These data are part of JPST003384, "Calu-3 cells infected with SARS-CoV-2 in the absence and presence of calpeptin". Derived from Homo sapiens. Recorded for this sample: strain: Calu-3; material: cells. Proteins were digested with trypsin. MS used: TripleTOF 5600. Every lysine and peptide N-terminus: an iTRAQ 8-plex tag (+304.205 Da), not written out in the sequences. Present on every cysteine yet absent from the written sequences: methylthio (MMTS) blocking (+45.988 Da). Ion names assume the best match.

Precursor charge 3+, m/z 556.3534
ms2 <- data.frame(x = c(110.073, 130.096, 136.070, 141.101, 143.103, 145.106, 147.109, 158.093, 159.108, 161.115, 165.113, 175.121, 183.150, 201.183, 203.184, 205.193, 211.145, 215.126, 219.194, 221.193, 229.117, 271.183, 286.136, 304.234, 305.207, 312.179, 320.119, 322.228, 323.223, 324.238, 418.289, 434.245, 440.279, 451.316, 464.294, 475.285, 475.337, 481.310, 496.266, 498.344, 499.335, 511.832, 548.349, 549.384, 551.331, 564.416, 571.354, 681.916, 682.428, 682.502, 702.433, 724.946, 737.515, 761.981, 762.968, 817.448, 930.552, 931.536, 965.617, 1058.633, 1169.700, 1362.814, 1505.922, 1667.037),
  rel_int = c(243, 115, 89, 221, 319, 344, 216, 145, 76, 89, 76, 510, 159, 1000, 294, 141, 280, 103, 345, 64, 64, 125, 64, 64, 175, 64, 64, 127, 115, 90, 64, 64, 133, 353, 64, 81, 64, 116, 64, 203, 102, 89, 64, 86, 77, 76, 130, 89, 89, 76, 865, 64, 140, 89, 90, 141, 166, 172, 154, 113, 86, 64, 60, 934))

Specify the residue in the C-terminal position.
R, that is, arginine.

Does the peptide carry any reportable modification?
Negative.

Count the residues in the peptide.
9 residues.

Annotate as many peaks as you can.
y6 (702.433) | y1 (175.121) | y4 (498.344) | y8 (930.552) | b3 (965.617) | y1-NH3 (158.093) | y7 (817.448) | b1 (737.515) | y4-NH3 (481.310) | b7-NH3++ (681.916) | b4++ (511.832) | b5 (1169.700) | b7-NH3 (1362.814)

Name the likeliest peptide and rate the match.
KLDGFPLLR - high

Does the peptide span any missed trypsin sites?
The peptide has 1, after K1.

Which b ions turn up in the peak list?
b1, b3, b4 and b5.

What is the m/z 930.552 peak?
m/z: 930.552 | Ion: y8 | Description: the last 8 residues (LDGFPLLR), charge 1+

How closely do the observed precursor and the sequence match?
The calculated m/z is 556.3537, so the error is -0.5 ppm.